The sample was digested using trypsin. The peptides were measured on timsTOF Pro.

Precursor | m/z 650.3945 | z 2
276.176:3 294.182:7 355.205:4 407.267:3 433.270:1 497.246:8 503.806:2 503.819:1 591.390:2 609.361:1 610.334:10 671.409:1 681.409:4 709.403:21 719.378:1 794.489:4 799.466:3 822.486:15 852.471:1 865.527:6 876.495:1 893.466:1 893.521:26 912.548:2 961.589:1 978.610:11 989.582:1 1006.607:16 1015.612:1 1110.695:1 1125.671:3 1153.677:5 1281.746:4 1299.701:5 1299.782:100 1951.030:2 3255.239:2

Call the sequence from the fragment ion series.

A precursor at m/z 650.3945 with charge 2+ means a neutral mass of 1298.774 Da.

y ions in order from the C-terminus, measured from water plus a proton (19.018):
y2 294.182: +275.164 = a mass that would fit F + K
y3 407.267: +113.085 = L/I
y5 591.390: +184.123 = a mass that would fit A + L/I
y(n) 1015.612: +424.222 = a stretch of undetermined residues
Intact peptide (MH+) less the final y ion: 284.17 = a mass that would fit Q + R

Starting from a proton (1.007), the b series reads from the N-terminus:
b(n) 497.246: +496.239 = a stretch of undetermined residues
b(n) 610.334: +113.088 = L/I
b(n) 709.403: +99.069 = V
b(n) 822.486: +113.083 = L/I
b(n) 893.521: +71.035 = A
b(n) 1006.607: +113.086 = L/I
b(n) 1153.677: +147.070 = F
Step from the final b ion to the whole peptide (MH+ - H2O): 128.09 = K

The complement of y 1015.612 lies 212.07 from b 497.246: a mass that would fit D + P

Partial sequence: [gap 284.17][gap 212.07]LVLALFK. Mass does not tell L from I, so L stands for either.

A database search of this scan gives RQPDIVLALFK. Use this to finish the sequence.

284.17 = RQ (calculated 284.160)
212.07 = PD (calculated 212.080)
The peptide's calculated mass is 1298.771 Da.

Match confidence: 99%
Peak identities: 294.182 (y2), 355.205 (b6(2+)), 407.267 (y3), 497.246 (b4), 503.806 (b9(2+)), 591.390 (y5), 609.361 (int PDIVLA), 610.334 (b5), 681.409 (a6), 709.403 (b6), 794.489 (a7), 822.486 (b7), 865.527 (a8), 876.495 (b8-NH3), 893.521 (b8), 978.610 (a9), 989.582 (b9-NH3), 1006.607 (b9), 1015.612 (y9), 1125.671 (y10-H2O), 1153.677 (b10), 1299.782 (parent)